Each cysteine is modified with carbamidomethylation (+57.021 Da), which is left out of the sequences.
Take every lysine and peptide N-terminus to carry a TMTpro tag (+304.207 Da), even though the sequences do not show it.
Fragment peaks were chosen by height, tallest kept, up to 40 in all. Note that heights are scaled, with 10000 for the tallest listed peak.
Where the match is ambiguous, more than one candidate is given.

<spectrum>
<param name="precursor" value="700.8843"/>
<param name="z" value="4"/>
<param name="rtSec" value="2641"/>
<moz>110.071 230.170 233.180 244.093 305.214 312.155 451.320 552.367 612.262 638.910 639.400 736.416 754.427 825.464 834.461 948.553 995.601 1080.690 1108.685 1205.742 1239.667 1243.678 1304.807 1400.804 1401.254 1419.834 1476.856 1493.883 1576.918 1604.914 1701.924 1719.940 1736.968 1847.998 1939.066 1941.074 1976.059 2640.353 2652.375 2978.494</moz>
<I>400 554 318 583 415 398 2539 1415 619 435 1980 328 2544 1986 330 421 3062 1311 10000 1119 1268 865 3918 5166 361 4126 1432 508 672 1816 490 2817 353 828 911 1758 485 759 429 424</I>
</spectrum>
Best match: EKEIPVDGQDQQADSTK
Confidence in the match: 99%
Elemental formula: C101[13C]21H201N25[15N]6O42 | Calculated mass: 2799.5072 Da | Bonds covered: 14 of 16 | Source protein: RAS protein activator like 2 (Rasal2, A0A8I6ABU3) | Protein positions: 108-124 | Species: Rattus norvegicus
Assigned peaks:
* 244.09 = int QD
* 305.21 = cleaved tag
* 312.16 = int PVD
* 451.32 = y(1)
* 552.37 = y(2)
* 612.26 = int PVDGQD
* 639.40 = y(3)
* 736.42 = y(4)-H2O
* 754.43 = y(4)
* 825.46 = y(5)
* 995.60 = b(3)
* 1080.69 = a(4)
* 1108.69 = b(4)
* 1205.74 = b(5)
* 1304.81 = b(6)
* 1419.83 = b(7)
* 1476.86 = b(8)
* 1576.92 = a(9)
* 1604.91 = b(9)
* 1701.92 = b(10)-H2O
* 1719.94 = b(10)
* 1848.00 = b(11)
* 1976.06 = b(12)

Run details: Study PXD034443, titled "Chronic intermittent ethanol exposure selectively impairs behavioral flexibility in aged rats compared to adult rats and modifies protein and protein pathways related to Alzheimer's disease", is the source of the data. Sample: Rattus norvegicus. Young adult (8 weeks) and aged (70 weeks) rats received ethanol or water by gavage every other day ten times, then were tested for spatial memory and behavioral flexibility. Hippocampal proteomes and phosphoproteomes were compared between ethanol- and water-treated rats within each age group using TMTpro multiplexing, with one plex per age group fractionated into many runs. The sample: material: hippocampus; time: aged (70 weeks old at start); tmt mix: ethanol gavage and water gavage rats; fraction: 17. Protease: trypsin. Note that the instrument was Q Exactive HF.